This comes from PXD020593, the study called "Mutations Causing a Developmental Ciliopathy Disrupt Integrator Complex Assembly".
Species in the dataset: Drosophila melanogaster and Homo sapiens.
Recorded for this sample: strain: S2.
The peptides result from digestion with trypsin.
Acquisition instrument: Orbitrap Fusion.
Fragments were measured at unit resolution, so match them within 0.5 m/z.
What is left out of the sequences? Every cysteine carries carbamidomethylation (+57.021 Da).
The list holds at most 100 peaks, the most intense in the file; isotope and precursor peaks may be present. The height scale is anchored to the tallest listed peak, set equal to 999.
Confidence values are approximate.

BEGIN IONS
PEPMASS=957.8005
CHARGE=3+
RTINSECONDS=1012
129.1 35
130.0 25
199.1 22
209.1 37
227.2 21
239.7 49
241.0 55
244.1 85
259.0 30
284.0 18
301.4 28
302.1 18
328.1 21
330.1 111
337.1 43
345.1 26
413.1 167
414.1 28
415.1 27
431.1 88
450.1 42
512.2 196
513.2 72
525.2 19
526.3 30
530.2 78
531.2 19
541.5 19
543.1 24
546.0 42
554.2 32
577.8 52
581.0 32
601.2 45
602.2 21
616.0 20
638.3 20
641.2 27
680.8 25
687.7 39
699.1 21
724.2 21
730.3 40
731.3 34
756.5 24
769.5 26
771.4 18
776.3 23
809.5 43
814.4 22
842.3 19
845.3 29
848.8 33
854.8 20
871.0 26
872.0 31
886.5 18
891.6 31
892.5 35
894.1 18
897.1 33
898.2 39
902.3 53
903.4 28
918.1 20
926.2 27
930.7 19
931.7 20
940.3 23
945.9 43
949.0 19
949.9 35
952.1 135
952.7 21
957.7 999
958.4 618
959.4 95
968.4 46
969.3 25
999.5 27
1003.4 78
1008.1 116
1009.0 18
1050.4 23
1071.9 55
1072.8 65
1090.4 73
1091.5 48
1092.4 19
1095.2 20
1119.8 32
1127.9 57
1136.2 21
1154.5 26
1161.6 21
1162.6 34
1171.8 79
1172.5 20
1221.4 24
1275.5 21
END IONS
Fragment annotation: 241.0 = b2-H2O; 244.1 = y2; 259.0 = b2; 328.1 = y3-NH3; 330.1 = b3; 345.1 = y3; 413.1 = b4-H2O; 414.1 = b4-H2O 13C; 431.1 = b4; 512.2 = b5-H2O; 513.2 = b5-H2O 13C; 530.2 = b5; 531.2 = b5 13C; 577.8 = b11 2+; 601.2 = b6; 602.2 = b6 13C; 638.3 = y12 2+; 687.7 = y13 2+; 730.3 = y6; 845.3 = y7; 891.6 = b17 2+; 902.3 = y8; 903.4 = y8 13C; 952.1 = prec-H2O 3+; 1003.4 = y9; 1008.1 = y19 2+; 1090.4 = y10; 1091.5 = y10 13C; 1154.5 = b11; 1161.6 = y11; 1171.8 = y22 2+; 1275.5 = y12
ID: [+42.0106]-SEATVAQKPEAVEDVNASTGDEKQTPK - firm, 99%
Elemental formula: C119H195N33O49; Theoretical neutral mass: 2870.3781 Da; Intensity explained: 35%; Bonds covered: 17 of 26; Source protein: LD45254p (anon-WO0118547.398, Q9V9U3); Protein positions: 2-28; Precursor neutral mass: 2870.380 Da